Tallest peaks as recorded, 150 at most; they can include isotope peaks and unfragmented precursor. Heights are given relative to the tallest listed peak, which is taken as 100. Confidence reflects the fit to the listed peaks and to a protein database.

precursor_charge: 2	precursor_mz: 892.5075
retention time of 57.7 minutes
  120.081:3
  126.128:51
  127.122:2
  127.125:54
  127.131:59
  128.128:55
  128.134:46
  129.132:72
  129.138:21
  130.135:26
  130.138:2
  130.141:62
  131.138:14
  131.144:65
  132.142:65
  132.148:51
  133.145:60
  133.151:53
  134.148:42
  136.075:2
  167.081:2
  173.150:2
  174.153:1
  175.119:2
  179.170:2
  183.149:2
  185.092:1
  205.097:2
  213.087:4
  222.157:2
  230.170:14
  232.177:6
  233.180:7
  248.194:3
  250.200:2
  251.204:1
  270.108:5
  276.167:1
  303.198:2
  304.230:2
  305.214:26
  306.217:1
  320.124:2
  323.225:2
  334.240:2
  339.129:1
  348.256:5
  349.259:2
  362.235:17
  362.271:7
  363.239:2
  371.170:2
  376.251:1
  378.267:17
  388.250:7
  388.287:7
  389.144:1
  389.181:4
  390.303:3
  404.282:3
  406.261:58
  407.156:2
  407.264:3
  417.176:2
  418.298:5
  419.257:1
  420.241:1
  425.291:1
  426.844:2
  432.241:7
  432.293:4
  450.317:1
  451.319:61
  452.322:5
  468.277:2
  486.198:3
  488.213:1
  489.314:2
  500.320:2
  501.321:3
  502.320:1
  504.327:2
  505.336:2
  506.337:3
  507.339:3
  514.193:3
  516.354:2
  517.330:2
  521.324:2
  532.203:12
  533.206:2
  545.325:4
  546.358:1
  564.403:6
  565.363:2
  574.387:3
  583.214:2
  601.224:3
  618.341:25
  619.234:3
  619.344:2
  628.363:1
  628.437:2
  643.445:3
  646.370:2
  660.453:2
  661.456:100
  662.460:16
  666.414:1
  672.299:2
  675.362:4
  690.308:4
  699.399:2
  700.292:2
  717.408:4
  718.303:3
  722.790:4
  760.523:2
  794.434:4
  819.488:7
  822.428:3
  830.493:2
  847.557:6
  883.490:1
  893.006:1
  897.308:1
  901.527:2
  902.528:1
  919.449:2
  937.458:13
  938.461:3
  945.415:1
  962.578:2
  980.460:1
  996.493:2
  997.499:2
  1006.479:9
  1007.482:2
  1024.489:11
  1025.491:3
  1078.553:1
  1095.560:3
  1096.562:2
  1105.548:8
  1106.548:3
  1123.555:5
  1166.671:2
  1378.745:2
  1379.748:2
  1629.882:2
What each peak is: 120.081 imm. F | 126.128 reporter ion | 127.122 reporter ion | 127.125 reporter ion | 127.131 reporter ion | 128.128 reporter ion | 128.134 reporter ion | 129.132 reporter ion | 129.138 reporter ion | 130.135 reporter ion | 130.138 reporter ion | 130.141 reporter ion | 131.138 reporter ion | 131.144 reporter ion | 132.142 reporter ion | 132.148 reporter ion | 133.145 reporter ion | 133.151 reporter ion | 134.148 reporter ion | 185.092 internal-PD-CO | 205.097 internal-GF | 213.087 internal-PD | 270.108 internal-PDG | 305.214 tag ion | 306.217 tag ion M+1 | 320.124 internal-DGF | 378.267 a1 | 406.261 b1 | 407.156 internal-GFDS | 407.264 b1 M+1 | 417.176 internal-PDGF | 451.319 y1 | 452.322 y1 M+1 | 532.203 internal-PDGFD | 533.206 internal-PDGFD M+1 | 564.403 y2 | 618.341 b3 | 619.234 internal-PDGFDS | 619.344 b3 M+1 | 643.445 y3-H2O | 661.456 y3 | 662.460 y3 M+1 | 675.362 b4 | 760.523 y4 | 794.434 a5 | 822.428 b5 | 847.557 y5 | 919.449 b6-H2O | 937.458 b6 | 938.461 b6 M+1 | 962.578 y6 | 996.493 a7 | 997.499 a7 M+1 | 1006.479 b7-H2O | 1007.482 b7-H2O M+1 | 1024.489 b7 | 1025.491 b7 M+1 | 1095.560 a8 | 1096.562 a8 M+1 | 1105.548 b8-H2O | 1106.548 b8-H2O M+1 | 1123.555 b8 | 1166.671 y8 | 1378.745 y10 | 1379.748 y10 M+1
Candidates: {"(tmtpro)-TPDGFDSVPLK(tmtpro)": "secure, 99%"}
Mods: a TMTpro tag on the N-terminus and a TMTpro tag on K11
Calculated monoisotopic mass: 1783.0013 Da
Precursor error: -0.5 ppm
Matched intensity: 84%
Backbone bonds with an ion: 9 of 10
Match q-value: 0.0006
Protein match: Endosome/lysosome-associated apoptosis and autophagy regulator 1 (Elapor1, B2RYC5)
Protein positions: 731-741
Taxon: Rattus norvegicus
Stretches of unproven order: P2-D3

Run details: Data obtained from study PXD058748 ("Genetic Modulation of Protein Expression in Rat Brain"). The biological material was derived from Rattus norvegicus. The sample was digested using trypsin. Acquisition details: instrument Orbitrap Fusion, fragmentation HCD.